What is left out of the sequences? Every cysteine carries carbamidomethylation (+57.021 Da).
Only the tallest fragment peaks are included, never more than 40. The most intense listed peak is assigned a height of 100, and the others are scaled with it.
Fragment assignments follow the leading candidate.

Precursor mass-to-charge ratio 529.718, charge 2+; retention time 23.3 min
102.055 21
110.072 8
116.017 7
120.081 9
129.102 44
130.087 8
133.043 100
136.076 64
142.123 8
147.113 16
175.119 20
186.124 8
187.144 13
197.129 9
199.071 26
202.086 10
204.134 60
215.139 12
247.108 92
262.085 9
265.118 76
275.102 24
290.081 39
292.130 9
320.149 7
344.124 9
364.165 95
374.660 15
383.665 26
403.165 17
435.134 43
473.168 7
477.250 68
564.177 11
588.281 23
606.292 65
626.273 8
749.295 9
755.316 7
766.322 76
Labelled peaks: y1 +K = 147.113, y2 +G = 204.134, y3 +C = 364.165, y4 +L = 477.250, y5 +E = 606.292, y6 +C = 766.322, y6^2 = 383.665, y1-18 = 129.102, y1-17 = 130.087, y2-18 = 186.124, y5-18 = 588.281, y6-17 = 749.295, y6-18^2 = 374.660, b2-18 = 275.102, b3-18 = 435.134, b4-18 = 564.177, a1 = 102.055, a2 = 265.118, internal CE-28 = 262.085, internal CE = 290.081, internal CEL = 403.165, immonium C(cam) = 133.043, immonium Y = 136.076
Assignment: Q[Deamidated]YCELCGK 0.99
Modifications: deamidation on Q1; Chemical formula: C43H67N11O16S2; Monoisotopic mass: 1057.4209 Da; Share of listed intensity explained: 78%; Backbone bonds with an ion: 6 of 7; Protein's organism: Homo sapiens; Precursor neutral mass: 1057.421 Da; Order not fixed by the main ion series: Q1-Y2

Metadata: The biological material was derived from Homo sapiens. The enzyme used for digestion was trypsin. Fragmentation type: HCD.